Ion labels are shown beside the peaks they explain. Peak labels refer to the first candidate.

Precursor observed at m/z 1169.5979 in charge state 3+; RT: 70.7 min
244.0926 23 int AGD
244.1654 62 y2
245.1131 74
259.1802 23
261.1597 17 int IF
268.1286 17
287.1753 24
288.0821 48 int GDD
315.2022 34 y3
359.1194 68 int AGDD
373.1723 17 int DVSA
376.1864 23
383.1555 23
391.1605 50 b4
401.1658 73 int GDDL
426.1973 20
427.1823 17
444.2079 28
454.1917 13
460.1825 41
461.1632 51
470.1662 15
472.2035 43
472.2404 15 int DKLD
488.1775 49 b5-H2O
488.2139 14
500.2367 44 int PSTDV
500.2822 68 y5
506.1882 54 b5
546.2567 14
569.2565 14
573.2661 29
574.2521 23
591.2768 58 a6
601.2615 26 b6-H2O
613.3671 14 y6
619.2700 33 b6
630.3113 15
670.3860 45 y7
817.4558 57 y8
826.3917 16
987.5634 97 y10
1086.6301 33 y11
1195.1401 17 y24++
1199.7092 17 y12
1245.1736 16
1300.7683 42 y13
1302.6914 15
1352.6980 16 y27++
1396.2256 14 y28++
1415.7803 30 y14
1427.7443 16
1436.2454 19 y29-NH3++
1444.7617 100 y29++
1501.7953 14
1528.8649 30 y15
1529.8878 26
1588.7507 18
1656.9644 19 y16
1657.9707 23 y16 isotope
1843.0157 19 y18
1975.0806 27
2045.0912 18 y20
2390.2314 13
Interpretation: FAGDDLPSTDVSASVAMADKLDTLVGIFGIGQAPK (very strong)
Modified residues: none; Mass error: +1.9 ppm; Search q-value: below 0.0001; Protein match: Glycine--tRNA ligase beta subunit (glyS, B6EGT3); Species: Aliivibrio salmonicida; Stretches of unproven order: F1-D4, T9-V11, S12-V15, A16-M17, A18-D19, G26-I27, G31-Q32, P34-K35

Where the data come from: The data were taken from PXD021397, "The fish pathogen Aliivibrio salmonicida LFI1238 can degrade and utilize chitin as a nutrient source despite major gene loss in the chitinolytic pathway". The sample was prepared from Aliivibrio salmonicida LFI1238. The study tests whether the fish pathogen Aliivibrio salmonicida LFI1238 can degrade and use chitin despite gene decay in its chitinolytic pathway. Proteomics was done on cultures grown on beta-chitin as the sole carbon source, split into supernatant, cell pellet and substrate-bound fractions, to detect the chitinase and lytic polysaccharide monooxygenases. Recorded for this sample: strain: LFI1238; medium: minimal medium with 1% beta-chitin as sole carbon source; time: mid-exponential phase. The digesting enzyme was trypsin. Mass spectrometer Q Exactive, fragmentation HCD.